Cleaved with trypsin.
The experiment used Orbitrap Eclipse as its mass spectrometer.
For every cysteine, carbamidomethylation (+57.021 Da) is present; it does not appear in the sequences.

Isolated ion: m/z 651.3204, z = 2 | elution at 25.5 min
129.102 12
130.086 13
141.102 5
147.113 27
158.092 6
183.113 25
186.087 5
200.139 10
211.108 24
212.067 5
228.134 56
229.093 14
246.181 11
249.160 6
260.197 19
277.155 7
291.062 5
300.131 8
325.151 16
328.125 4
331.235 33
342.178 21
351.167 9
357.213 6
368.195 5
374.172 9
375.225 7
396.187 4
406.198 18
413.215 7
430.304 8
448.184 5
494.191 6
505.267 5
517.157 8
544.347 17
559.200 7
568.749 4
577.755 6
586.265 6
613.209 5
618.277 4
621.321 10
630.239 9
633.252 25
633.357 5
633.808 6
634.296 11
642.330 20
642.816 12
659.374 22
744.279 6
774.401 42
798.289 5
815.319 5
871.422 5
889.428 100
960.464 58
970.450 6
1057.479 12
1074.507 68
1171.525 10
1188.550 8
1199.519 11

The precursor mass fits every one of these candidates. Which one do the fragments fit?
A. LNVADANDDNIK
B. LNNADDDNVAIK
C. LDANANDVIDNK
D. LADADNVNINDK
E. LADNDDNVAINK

Final answer: B, LNNADDDNVAIK. Per candidate, the matched b and y ions number 5 for A, 14 for B, 2 for C, 2 for D and 3 for E.

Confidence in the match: 99%
Annotated peaks: y1-H2O 129.102; y1-NH3 130.086; y1 147.113; int(NA-CO) 158.092; int(NA) 186.087; a2 200.139; b2-NH3 211.108; b2 228.134; int(NN) 229.093; y2 260.197; int(NNA) 300.131; b3-NH3 325.151; y3 331.235; b3 342.178; b4-NH3 396.187; b4 413.215; y4 430.304; y5 544.347; y11-NH3++ 586.265; y6 659.374; y7 774.401; y8-H2O 871.422; y8 889.428; y9 960.464; y10-NH3 1057.479; y10 1074.507; y11-NH3 1171.525; y11 1188.550